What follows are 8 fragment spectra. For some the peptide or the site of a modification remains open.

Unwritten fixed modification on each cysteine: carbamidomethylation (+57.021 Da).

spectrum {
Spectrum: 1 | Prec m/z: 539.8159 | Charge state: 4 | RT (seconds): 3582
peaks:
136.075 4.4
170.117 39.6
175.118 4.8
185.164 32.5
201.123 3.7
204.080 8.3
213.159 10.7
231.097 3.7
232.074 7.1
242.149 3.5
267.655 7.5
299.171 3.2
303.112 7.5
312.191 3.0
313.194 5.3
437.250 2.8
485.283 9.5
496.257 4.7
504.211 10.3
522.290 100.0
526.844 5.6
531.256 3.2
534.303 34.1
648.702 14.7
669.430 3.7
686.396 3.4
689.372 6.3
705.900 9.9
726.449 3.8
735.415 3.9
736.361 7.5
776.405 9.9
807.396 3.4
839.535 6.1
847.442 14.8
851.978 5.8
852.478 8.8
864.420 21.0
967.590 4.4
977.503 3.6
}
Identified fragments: 136.08 [immonium Y], 175.12 [y1], 185.16 [a2], 213.16 [b2], 242.15 [internal IAG], 267.66 [y4++], 299.17 [internal AGIG], 437.25 [y3], 534.30 [y4], 648.70 [y19+++], 686.40 [y20+++], 736.36 [y6], 807.40 [y7], 851.98 [y16++], 852.48 [y16++ isotope], 864.42 [y8], 977.50 [y9]
Best match: VIAGIGLAKKDILGASDPYVR [confident]

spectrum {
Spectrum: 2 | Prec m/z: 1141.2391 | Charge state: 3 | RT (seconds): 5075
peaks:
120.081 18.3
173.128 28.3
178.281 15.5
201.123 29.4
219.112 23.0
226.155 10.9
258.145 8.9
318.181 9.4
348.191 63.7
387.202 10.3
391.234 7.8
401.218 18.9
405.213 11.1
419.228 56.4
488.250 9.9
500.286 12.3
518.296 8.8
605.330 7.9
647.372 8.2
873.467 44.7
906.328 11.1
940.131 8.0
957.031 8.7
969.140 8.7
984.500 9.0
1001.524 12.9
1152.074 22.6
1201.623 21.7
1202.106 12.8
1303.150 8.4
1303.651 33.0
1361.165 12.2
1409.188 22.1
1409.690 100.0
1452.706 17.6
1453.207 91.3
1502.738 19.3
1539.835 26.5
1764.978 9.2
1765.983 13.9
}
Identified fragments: 120.08 [immonium F], 173.13 [a2], 201.12 [b2], 219.11 [internal FA], 226.16 [internal PK], 258.15 [internal AVS], 318.18 [internal FAV], 348.19 [b3], 391.23 [a4], 401.22 [b4-H2O], 405.21 [internal FAVS], 419.23 [b4], 488.25 [internal DFPK], 500.29 [b5-H2O], 518.30 [b5], 605.33 [b6], 647.37 [y6], 873.47 [y8], 984.50 [y9-NH3], 1001.52 [y9], 1303.15 [y23++], 1409.19 [y25++], 1452.71 [y26++], 1539.84 [y14], 1764.98 [y16], 1765.98 [y16 isotope]
Best match: SIFAVSPDGFVCDDFPKPQITVQPETQSAIK [probable]

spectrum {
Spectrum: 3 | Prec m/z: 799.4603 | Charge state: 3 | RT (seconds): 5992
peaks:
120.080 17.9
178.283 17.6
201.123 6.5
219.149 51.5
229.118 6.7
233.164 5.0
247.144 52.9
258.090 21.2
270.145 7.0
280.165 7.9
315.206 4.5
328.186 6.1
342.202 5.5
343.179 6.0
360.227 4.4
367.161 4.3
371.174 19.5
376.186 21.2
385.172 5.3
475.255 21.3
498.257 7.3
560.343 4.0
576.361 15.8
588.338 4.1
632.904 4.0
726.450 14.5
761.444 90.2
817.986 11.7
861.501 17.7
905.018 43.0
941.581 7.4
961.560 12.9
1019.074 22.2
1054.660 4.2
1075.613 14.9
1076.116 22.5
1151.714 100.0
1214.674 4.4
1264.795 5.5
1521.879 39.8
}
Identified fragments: 120.08 [immonium F], 201.12 [internal LS], 219.15 [a2], 229.12 [internal LD], 247.14 [b2], 258.09 [internal PC], 315.21 [y5++], 342.20 [internal LDL], 360.23 [b3], 371.17 [internal LPC], 376.19 [internal FLD], 475.26 [b4], 560.34 [a5], 576.36 [y10++], 588.34 [b5], 632.90 [y11++], 726.45 [y6], 761.44 [y13++], 817.99 [y14++], 861.50 [y15++], 905.02 [y16++], 941.58 [y8], 961.56 [y17++], 1019.07 [y18++], 1054.66 [y9], 1075.61 [y19++], 1076.12 [y19++ isotope], 1151.71 [y10], 1264.80 [y11], 1521.88 [y13]
Best match: VFLDLSSLPCIPLSKPVELLR [confident]

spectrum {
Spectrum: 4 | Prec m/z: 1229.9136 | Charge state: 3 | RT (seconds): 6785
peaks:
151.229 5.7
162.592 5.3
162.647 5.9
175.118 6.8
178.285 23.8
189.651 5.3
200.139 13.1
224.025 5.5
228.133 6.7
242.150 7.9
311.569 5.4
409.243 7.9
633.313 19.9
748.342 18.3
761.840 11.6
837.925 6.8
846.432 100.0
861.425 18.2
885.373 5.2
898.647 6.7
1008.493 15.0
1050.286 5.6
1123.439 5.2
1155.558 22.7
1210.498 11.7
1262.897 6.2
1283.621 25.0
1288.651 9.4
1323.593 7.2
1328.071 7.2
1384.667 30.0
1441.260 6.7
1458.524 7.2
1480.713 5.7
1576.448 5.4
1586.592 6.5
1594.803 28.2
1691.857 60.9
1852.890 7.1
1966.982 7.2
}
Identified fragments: 175.12 [y1], 200.14 [a2], 228.13 [b2], 242.15 [internal LQ], 409.24 [internal PPLT], 633.31 [y6], 748.34 [y7], 837.93 [y15-NH3++], 846.43 [y15++], 861.43 [y8], 1008.49 [y9], 1155.56 [y10], 1210.50 [b11], 1283.62 [y11], 1323.59 [b12], 1384.67 [y12], 1480.71 [y13-NH3], 1594.80 [y14], 1691.86 [y15]
Best match: NIGNTCYMNAALQALSNCPPLTQFFLDCGGLAR [probable]

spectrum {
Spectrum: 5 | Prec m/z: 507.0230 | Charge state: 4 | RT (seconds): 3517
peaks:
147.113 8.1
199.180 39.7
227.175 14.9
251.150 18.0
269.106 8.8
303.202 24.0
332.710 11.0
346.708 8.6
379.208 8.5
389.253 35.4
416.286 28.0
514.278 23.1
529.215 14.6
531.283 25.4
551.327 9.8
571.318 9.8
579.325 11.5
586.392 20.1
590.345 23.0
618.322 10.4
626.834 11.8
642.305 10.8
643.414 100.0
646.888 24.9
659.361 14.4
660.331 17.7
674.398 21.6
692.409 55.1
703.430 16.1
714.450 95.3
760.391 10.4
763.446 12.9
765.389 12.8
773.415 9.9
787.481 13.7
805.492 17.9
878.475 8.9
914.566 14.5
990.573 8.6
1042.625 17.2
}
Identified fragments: 269.11 [b2], 514.28 [b10++], 531.28 [y4], 618.32 [b12-NH3++], 626.83 [b12++], 660.33 [y5], 760.39 [b7], 773.42 [y6]
Best match: MHLAGHLPLGPQLEQLDR [probable]

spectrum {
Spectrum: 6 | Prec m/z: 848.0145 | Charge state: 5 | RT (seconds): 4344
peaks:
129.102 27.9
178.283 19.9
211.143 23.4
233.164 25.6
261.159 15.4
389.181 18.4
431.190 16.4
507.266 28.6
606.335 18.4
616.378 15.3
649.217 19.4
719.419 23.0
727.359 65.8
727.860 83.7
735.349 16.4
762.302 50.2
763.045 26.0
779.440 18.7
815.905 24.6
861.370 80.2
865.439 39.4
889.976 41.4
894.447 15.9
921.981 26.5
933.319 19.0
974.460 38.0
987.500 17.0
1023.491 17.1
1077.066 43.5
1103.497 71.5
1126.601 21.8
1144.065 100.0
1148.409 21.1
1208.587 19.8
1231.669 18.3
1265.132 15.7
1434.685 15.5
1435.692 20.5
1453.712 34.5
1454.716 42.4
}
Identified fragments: 129.10 [y1-H2O], 889.98 [y15++], 1077.07 [y19++], 1126.60 [y20++], 1148.41 [b10], 1231.67 [y22++]
Best match: SQPGQCCTDNPVMLDAPLVSSSLPQPPRDVLNHPFHPK [possible]

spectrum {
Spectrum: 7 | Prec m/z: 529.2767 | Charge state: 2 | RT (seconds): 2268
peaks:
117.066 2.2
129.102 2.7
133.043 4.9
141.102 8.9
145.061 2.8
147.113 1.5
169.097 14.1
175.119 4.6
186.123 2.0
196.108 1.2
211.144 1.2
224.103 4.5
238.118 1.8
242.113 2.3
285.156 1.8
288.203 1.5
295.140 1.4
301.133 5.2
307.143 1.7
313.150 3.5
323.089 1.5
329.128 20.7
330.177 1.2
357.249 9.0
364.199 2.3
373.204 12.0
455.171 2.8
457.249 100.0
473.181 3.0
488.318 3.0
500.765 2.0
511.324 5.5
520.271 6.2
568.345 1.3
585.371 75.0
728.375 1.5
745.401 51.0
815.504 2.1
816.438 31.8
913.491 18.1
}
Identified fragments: 117.07 [a2], 133.04 [immonium C(cam)], 141.10 [internal PA-CO], 145.06 [b2], 169.10 [internal PA], 175.12 [y1], 224.10 [b3-H2O], 242.11 [b3], 285.16 [a4], 288.20 [y2], 295.14 [b4-H2O], 313.15 [b4], 329.13 [internal PAC], 364.20 [y6-H2O++], 373.20 [y6++], 455.17 [b5-H2O], 457.25 [y8++], 473.18 [b5], 488.32 [y4], 500.77 [y9++], 520.27 [prec-H2O++], 568.35 [y5-NH3], 585.37 [y5], 728.38 [y6-NH3], 745.40 [y6], 816.44 [y7], 913.49 [y8]
Best match: GSPACPSLLR [confident]

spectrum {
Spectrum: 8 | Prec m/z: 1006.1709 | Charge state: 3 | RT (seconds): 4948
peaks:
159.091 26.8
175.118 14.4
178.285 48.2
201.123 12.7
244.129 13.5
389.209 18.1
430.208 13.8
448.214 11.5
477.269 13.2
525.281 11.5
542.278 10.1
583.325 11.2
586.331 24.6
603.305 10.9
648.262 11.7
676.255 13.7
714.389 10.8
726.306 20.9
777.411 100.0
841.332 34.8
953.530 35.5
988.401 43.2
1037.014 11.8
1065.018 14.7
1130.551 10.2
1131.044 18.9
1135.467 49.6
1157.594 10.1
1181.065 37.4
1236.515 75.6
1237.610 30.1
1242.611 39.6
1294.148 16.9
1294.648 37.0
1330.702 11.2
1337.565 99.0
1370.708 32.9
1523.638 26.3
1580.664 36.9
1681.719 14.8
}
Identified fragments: 159.09 [immonium W], 175.12 [y1], 244.13 [b3], 389.21 [y6++], 430.21 [b4], 525.28 [b5-H2O], 777.41 [y6], 1065.02 [y19++], 1130.55 [y20++], 1131.04 [y20++ isotope], 1181.07 [y21++], 1237.61 [y22++], 1294.15 [y23++], 1294.65 [y23++ isotope]
Best match: TAAWLLTMNAQLLEDEGLGPDPPHRDR [probable]

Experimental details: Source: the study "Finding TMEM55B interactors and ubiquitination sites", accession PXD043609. The biological material was derived from Homo sapiens. Adenovirus-expressed TMEM55B-WT-GFP or P66A-GFP in U2OS cells, ±300 µM NaAsO2 for 2 h; GFP-Trap immunoprecipitation, SDS-PAGE gel bands, TCEP/chloroacetamide, chymotrypsin digestion; nanoLC (Ultimate 3000) on Orbitrap Fusion Lumos; Mascot/Proteome Discoverer label-free AUC. The sample: strain: U2OS; material: cells; genotype: overexpression of TMEM55B-GFP; extract: GFP immunoprecipitation, gel bands. Instrument and fragmentation method: Orbitrap Fusion Lumos, HCD.